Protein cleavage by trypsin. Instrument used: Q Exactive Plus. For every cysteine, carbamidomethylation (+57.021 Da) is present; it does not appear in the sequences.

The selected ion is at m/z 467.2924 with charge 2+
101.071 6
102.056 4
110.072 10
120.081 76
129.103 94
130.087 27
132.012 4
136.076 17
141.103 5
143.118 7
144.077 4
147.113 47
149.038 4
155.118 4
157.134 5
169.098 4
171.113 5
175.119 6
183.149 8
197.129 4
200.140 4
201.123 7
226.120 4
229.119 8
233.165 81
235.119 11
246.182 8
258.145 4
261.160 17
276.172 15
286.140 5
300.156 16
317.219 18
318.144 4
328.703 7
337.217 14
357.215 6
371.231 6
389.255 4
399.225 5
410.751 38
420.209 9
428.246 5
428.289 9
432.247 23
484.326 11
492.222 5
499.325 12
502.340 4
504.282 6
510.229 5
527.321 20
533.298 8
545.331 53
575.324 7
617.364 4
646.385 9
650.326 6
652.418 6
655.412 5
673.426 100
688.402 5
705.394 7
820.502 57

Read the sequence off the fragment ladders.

The precursor's neutral mass is 932.570 Da, given m/z 467.2924 and charge 2+.

y series read C-terminus first; origin at water plus a proton (19.018):
y1 147.113: +128.095 = K
y2 246.182: +99.069 = V
y3 317.219: +71.037 = A
y4 432.247: +115.028 = D
y5 545.331: +113.084 = L/I
y6 673.426: +128.095 = K
y7 820.502: +147.076 = F
From the last y ion to the intact peptide (MH+): 113.08 = L/I

With a proton (1.007) as the starting point, the b ladder from the N-terminus reads:
b2 261.160: +260.153 = perhaps F + L/I (order unknown)
b3 389.255: +128.095 = K
b4 502.340: +113.085 = L/I
b5 617.364: +115.024 = D
b6 688.402: +71.038 = A
Taking water and the last b ion from MH+ leaves 227.16 = perhaps K + V (order unknown)

The spectrum matches IFKIDAVK, whose calculated mass is 932.570 Da. The mass differences alone cannot distinguish L from I.

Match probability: 0.99
Fragment annotation:
147.113,y1
246.182,y2
317.219,y3
432.247,y4
545.331,y5
673.426,y6
337.217,y6++
820.502,y7
410.751,y7++
261.160,b2
389.255,b3
502.340,b4
617.364,b5
688.402,b6
129.103,y1-H2O
130.087,y1-NH3
527.321,y5-H2O
655.412,y6-H2O
328.703,y6-NH3++
484.326,b4-H2O
233.165,a2
143.118,internal AV-CO
171.113,internal AV
201.123,internal ID-CO
229.119,internal ID
276.172,internal FK
286.140,internal DAV
300.156,internal IDA
357.215,internal KID
399.225,internal IDAV
504.282,internal FKID
120.081,imm(F)